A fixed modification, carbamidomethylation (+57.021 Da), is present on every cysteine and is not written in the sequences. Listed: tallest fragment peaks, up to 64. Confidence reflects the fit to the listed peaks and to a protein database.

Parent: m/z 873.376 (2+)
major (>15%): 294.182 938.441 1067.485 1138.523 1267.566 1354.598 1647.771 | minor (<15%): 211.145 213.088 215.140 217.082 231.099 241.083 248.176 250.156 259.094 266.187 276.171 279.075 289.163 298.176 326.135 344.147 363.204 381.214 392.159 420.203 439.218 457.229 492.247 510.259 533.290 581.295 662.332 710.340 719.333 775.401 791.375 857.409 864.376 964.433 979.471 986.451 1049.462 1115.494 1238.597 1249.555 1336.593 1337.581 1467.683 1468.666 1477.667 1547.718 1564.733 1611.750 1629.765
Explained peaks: 211.145 int. PL, 217.082 int. SE, 231.099 int. EE-CO, 241.083 int. EE-H2O, 259.094 int. EE, 279.075 b2, 289.163 y2, 294.182 b3-H3PO4, 298.176 int. PLS, 381.214 b4-H3PO4, 392.159 b3, 420.203 y3, 510.259 b5-H3PO4, 533.290 y4, 581.295 b6-H3PO4, 662.332 y5, 710.340 b7-H3PO4, 791.375 y6, 857.409 b8-H3PO4, 864.376 parent-H2O 2+, 938.441 y7, 986.451 b9-H3PO4, 1067.485 y8, 1115.494 b10-H3PO4, 1138.523 y9, 1249.555 y10-H2O, 1267.566 y10, 1336.593 y11-H2O, 1337.581 y11-NH3, 1354.598 y11, 1467.683 y12, 1547.718 y13-NH3, 1564.733 y13
Suggested sequence: T[+79.9663]PLSEAEFEEIMNR
Estimated confidence: confident, 99%
Modified residues: phosphorylation on T1
Chemical formula: C71H113N18O29PS
Share of listed intensity explained: 71%
Bonds covered: 12 of 13
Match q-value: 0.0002
Organism: Homo sapiens
Residues whose order the peaks leave open: N13-R14

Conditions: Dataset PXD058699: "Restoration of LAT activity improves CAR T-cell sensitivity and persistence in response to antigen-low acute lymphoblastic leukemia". Taxon: Homo sapiens. Digestion enzyme: trypsin. The experiment used Q Exactive HF-X as its mass spectrometer. Fragment m/z values are singly charged equivalents where a charge could be assigned, and as recorded otherwise.